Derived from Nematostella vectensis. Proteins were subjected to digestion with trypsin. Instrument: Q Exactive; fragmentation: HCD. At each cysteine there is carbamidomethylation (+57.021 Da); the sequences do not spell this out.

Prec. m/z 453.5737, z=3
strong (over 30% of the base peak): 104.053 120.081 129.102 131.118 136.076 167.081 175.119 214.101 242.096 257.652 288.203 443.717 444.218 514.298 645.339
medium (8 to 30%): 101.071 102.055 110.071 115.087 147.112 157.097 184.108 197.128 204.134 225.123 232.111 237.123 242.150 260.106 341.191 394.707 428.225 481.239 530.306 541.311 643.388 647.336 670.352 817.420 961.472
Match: LQGVGSFEISHGK [very strong]
Modified residues: none
Molecular formula: C60H95N17O19
Monoisotopic mass: 1357.6990 Da
Precursor mass error: +0.2 ppm
Matched intensity: 37%
Bonds covered: 9 of 12
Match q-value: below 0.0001
Source protein: Eukaryotic translation initiation factor 2A (NEMVEDRAFT_v1g243561, A7S8G4)
Protein positions: 167-179
Neutral mass: 1357.699 Da
Annotated peaks: {"y1-H2O": 129.10, "Imm-F": 120.08, "y8-NH3++": 444.22, "y5": 541.31, "y4": 428.23, "Imm-H": 110.07, "y6": 670.35, "y9": 961.47, "b2": 242.15, "Imm-E": 102.06, "y7": 817.42, "y1": 147.11, "y3": 341.19, "Imm-Q": 101.07, "b2-NH3": 225.12, "y9++": 481.24, "y2": 204.13}